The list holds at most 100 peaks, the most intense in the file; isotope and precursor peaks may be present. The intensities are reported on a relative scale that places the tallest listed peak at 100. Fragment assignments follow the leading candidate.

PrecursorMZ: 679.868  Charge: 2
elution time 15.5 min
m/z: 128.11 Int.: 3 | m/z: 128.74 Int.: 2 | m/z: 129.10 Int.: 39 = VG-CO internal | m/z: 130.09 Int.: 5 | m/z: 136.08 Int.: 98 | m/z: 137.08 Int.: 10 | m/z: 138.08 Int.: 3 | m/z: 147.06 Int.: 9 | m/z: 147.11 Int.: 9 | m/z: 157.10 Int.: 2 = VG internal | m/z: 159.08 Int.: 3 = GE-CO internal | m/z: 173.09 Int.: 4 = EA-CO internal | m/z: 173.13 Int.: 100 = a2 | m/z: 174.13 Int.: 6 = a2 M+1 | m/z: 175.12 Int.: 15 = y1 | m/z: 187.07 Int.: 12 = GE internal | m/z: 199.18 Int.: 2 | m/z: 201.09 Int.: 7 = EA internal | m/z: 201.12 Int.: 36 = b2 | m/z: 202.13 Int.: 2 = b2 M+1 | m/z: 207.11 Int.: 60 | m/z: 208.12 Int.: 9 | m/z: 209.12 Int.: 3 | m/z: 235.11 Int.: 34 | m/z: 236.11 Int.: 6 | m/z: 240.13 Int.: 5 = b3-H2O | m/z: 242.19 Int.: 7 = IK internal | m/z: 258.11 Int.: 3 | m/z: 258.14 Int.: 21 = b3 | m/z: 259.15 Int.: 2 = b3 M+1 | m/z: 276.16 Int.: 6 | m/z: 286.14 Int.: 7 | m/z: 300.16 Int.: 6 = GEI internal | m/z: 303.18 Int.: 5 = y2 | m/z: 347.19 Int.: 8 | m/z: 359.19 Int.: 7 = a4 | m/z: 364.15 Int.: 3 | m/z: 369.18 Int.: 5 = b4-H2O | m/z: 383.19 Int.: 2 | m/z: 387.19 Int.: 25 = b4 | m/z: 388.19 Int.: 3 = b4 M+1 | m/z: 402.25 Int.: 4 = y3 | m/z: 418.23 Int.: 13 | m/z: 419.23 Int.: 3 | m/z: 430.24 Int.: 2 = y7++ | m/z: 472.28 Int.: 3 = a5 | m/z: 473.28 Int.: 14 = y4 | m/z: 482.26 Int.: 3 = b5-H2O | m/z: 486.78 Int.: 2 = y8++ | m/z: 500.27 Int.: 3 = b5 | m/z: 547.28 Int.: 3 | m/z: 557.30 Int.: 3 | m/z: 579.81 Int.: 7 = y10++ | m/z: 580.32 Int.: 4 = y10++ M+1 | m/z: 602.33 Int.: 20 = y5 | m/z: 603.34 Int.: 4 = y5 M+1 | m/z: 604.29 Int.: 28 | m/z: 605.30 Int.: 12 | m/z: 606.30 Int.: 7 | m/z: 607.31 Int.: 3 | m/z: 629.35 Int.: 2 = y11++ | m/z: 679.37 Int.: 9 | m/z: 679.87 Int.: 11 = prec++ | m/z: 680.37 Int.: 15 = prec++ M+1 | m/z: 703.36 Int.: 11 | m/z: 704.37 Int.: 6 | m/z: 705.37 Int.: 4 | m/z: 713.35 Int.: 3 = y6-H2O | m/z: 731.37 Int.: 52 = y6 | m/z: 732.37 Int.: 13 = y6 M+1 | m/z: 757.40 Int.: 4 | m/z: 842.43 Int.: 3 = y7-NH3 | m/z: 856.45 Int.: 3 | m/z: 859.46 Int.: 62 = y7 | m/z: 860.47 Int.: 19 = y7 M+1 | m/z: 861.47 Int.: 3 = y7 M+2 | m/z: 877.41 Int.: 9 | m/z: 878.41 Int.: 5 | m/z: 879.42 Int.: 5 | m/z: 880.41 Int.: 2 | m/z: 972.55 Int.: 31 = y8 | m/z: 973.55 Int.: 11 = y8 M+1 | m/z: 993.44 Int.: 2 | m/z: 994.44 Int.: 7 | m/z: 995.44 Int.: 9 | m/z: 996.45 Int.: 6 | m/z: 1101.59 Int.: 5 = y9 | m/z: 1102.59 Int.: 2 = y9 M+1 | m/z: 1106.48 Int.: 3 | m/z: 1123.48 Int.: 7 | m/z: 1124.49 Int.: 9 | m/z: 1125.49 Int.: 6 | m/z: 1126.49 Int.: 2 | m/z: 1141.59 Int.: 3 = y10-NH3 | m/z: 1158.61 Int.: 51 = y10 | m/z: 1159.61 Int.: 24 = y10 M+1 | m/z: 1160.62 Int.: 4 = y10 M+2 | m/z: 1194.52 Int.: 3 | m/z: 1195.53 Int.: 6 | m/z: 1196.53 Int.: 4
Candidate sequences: {"TVGEIKEEAVQR": 0.99}
PTMs: none
Chemical formula: C57H99N17O21
Calculated mass: 1357.7201 Da
Explained intensity: 59%
Backbone bonds with an ion: 11 of 11

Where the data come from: Protein cleavage by trypsin. MS/MS on Q Exactive HF, fragmentation by HCD.